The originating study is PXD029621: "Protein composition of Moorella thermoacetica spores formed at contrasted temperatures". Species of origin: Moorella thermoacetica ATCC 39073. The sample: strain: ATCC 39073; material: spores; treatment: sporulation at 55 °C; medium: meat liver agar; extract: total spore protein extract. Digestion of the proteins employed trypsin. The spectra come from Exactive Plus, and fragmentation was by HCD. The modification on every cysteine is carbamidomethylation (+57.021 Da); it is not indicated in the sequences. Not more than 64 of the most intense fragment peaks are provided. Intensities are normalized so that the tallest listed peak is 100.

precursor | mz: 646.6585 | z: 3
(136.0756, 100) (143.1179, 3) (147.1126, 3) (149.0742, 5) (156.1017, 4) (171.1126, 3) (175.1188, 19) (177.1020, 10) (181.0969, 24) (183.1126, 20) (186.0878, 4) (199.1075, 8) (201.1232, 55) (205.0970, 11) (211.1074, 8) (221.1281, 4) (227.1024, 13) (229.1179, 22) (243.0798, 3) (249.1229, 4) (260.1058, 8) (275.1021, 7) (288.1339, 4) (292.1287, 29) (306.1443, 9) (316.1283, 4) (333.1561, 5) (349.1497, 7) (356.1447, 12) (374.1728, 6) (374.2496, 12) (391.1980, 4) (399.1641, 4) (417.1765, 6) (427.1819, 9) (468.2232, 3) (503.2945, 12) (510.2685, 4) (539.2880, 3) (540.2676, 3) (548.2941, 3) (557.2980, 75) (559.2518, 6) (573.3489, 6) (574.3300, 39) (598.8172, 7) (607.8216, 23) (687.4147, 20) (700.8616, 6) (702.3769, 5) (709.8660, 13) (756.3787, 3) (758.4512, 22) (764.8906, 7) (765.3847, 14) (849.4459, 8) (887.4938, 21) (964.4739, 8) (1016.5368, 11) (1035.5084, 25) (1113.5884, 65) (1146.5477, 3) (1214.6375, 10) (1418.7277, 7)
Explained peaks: immonium Y (136.0756); int TP-CO (171.1126); y1 (175.1188); int GF-CO (177.1020); int TP-H2O (181.0969); int QG (186.0878); int TP (199.1075); a2 (201.1232); int GF (205.0970); b2-H2O (211.1074); int FT-CO (221.1281); int PE (227.1024); b2 (229.1179); int FT (249.1229); int GFT-H2O (288.1339); int YQ (292.1287); int GFT (306.1443); int QGF (333.1561); int YQG (349.1497); int PEE (356.1447); b3-H2O (374.1728); y3 (374.2496); int VYQ (391.1980); int PEEA (427.1819); y4 (503.2945); int PEEAI (540.2676); y10-H2O^2+ (548.2941); y10^2+ (557.2980); b5-H2O (559.2518); y5 (574.3300); y11-H2O^2+ (598.8172); y11^2+ (607.8216); y6 (687.4147); y13-H2O^2+ (700.8616); y13^2+ (709.8660); y7 (758.4512); y14-H2O^2+ (764.8906); y14-NH3^2+ (765.3847); y8 (887.4938); y9 (1016.5368); y10 (1113.5884); y11 (1214.6375); y13 (1418.7277)
Best candidate: EVYQGFTPEEAIAEAKR
Conf.: confident, 99%
Modified residues: none
Chemical formula: C86H132N22O29
Monoisotopic mass: 1936.9531 Da
Backbone bonds with an ion: 12 of 16